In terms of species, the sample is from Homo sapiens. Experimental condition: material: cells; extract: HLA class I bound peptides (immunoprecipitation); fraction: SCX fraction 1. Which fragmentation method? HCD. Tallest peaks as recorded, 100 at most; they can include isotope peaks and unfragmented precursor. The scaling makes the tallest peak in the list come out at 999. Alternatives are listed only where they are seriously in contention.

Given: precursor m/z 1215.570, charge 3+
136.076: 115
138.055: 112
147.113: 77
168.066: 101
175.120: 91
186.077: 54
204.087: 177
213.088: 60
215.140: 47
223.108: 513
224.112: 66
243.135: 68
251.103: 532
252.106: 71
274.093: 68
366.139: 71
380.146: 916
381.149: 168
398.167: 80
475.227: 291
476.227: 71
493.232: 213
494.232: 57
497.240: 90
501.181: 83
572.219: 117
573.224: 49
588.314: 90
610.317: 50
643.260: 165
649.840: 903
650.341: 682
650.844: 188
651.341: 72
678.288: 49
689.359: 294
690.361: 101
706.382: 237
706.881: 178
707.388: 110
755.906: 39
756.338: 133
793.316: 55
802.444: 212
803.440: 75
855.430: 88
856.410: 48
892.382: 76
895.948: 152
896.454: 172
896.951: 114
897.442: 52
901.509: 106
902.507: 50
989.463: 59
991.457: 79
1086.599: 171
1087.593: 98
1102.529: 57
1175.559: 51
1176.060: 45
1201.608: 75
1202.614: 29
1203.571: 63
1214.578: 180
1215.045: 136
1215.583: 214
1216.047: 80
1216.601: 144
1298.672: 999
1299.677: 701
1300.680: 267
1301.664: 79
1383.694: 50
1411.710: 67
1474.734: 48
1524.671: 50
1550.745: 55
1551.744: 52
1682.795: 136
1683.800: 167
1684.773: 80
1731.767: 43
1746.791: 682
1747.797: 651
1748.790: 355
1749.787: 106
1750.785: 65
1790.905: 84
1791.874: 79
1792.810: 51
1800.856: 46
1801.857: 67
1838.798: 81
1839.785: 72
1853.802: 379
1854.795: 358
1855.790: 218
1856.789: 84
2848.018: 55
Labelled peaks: y(1) +R = 175.120, y(4) +GNE = 475.227, y(5) +I = 588.314, y(6) +T = 689.359, y(7) +I = 802.444, y(8) +V = 901.509, y(10) +GQ = 1086.599, y(11) +D = 1201.608, y(12) +P = 1298.672, y(12)(2+) = 649.840, y(13)(2+) +L = 706.382, y(16) +SYE = 1790.905, y(16)(2+) = 895.948, int SYE = 380.146, int PDGQ = 398.167, int SYEL = 493.232, int PDGQV = 497.240, int PDGQVI = 610.317, imm(Y) = 136.076, int SYE M+1 = 381.149, y(4) M+1 = 476.227, int SYEL M+1 = 494.232, y(12)(2+) M+1 = 650.341, y(12)(2+) M+2 = 650.844, y(12)(2+) M+3 = 651.341, y(6) M+1 = 690.361, y(13)(2+) M+1 = 706.881, y(13)(2+) M+2 = 707.388, y(7) M+1 = 803.440, y(16)(2+) M+1 = 896.454, y(16)(2+) M+2 = 896.951, y(8) M+1 = 902.507, y(11) M+1 = 1202.614, y(12) M+1 = 1299.677, y(12) M+2 = 1300.680
Ranking: {"[Acetyl]-DFEQEMATAASSSSLEKSYELPDGQVITIGNER": "90%"}
PTMs: acetylation on the N-terminus
Theoretical neutral mass: 3643.6836 Da
Bond coverage: 11 of 32
Residues the ladder does not order: D1-K17, S18-E20, G24-Q25, G30-E32